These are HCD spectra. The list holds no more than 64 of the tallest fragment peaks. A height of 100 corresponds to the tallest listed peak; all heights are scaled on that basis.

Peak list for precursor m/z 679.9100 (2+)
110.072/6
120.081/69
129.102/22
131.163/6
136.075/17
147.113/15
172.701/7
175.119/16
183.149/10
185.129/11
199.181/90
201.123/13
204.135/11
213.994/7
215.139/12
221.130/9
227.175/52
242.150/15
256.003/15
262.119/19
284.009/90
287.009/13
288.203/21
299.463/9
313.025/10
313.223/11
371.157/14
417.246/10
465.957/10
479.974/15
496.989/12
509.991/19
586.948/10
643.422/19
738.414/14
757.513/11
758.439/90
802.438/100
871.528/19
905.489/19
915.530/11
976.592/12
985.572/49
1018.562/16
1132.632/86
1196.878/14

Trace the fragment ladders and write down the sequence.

The precursor has m/z 679.9100 and charge 2+, which gives a neutral mass of 1357.805 Da.

Starting from water plus a proton (19.018), the y series reads from the C-terminus:
y1 175.119: +156.101 = R
y2 288.203: +113.084 = L/I
y3 417.246: +129.043 = E
y5 643.422: +226.176 = a gap consistent with L/I + L/I
y6 758.439: +115.017 = D
y7 871.528: +113.089 = L/I
y8 985.572: +114.044 = N
y9 1132.632: +147.060 = F
From the end of the y ladder to the whole peptide (MH+): 226.18 = a gap consistent with L/I + L/I

What the steps support is [226.18 Da]FNLD[226.176 Da]ELR; they leave the rest open. Each L may be isoleucine.

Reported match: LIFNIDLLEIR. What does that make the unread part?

The gap of 226.18 is LI, calculated 226.168.
The gap of 226.176 is LL, calculated 226.168.
The peptide's calculated mass is 1357.797 Da.

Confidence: 99%
Peaks accounted for:
mz,ion
120.081,immonium F
175.119,y1
199.181,a2
227.175,b2
262.119,int(FN)
288.203,y2
417.246,y3
643.422,y5
758.439,y6
871.528,y7
985.572,y8
1132.632,y9